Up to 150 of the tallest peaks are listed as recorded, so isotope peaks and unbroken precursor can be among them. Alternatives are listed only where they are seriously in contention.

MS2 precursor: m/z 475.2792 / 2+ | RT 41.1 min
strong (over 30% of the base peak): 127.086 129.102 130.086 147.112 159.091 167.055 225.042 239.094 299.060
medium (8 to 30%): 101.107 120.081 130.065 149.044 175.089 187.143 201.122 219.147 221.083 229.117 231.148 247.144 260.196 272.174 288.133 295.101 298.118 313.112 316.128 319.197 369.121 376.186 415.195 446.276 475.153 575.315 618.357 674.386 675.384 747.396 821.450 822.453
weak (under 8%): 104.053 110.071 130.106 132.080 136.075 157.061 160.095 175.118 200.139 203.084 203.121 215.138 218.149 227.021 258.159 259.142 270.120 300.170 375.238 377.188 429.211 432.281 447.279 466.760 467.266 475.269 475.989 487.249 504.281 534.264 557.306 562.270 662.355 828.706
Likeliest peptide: KFVEWLK
Confidence in the match: 0.99
Alternative assignments: none found
Modified residues: none
Chemical formula: C48H72N10O10
Calculated mass: 948.5433 Da
Bond coverage: 6 of 6
From protein: eIF5-mimic protein 2 (BZW1, Q7L1Q6)
Organism: Homo sapiens
Residues the ladder does not order: none
Peak annotations: 101.11 -> a1, 120.08 -> Imm-F, 129.10 -> y1-H2O, 130.09 -> y1-NH3, 130.11 -> y1-H2O isotope, 147.11 -> y1, 159.09 -> Imm-W, 160.10 -> Imm-W isotope, 258.16 -> b2-H2O, 259.14 -> b2-NH3, 260.20 -> y2, 375.24 -> b3, 376.19 -> internal FVE, 377.19 -> internal FVE isotope, 415.20 -> internal VEW, 429.21 -> internal EWL, 446.28 -> y3, 447.28 -> y3 isotope, 466.76 -> p-NH3++, 487.25 -> b4-NH3, 504.28 -> b4, 557.31 -> y4-H2O, 575.32 -> y4, 674.39 -> y5, 675.38 -> y5 isotope, 821.45 -> y6, 822.45 -> y6 isotope

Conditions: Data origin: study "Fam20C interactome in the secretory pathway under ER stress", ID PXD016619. Organism(s): Homo sapiens. Sample details: strain: HepG2; material: cells; genotype: FLAG-tagged Fam20C overexpression; extract: anti-FLAG immunoprecipitation, in-gel digest. Protein digestion was performed with trypsin. Instrument: Q Exactive (fragmentation by HCD).